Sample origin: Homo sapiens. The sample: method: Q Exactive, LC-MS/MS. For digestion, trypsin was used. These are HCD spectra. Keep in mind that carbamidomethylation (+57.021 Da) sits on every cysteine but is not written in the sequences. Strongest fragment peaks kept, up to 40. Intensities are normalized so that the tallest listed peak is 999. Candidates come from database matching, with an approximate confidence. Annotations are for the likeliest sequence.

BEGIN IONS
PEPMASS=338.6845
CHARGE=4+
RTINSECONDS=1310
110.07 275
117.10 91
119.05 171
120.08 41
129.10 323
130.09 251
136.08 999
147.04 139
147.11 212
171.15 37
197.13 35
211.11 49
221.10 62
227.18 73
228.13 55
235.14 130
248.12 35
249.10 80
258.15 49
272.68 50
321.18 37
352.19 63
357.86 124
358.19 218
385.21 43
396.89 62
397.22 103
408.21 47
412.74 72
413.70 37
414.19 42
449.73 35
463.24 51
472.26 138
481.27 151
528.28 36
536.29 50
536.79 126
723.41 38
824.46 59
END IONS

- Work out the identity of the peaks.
  147.11 (y1+), 723.41 (y6+), 824.46 (y7+), 412.74 (y7++), 481.27 (y8++), 321.18 (y8+++), 396.89 (y10+++), 129.10 (y1-H2O+), 130.09 (y1-NH3+), 472.26 (y8-H2O++), 536.29 (y9-H2O++), 536.79 (y9-NH3++), 235.14 (a2+), 228.13 (int VQ), 258.15 (int TGV), 110.07 (Imm-H), 136.08 (Imm-Y)

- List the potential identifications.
  YVQHTYRTGVK, 0.99

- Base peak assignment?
  The annotation at m/z 136.08 is Imm-Y, which stands for the immonium ion of tyrosine.

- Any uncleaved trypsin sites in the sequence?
  Yes, 1; the enzyme did not cut after R7.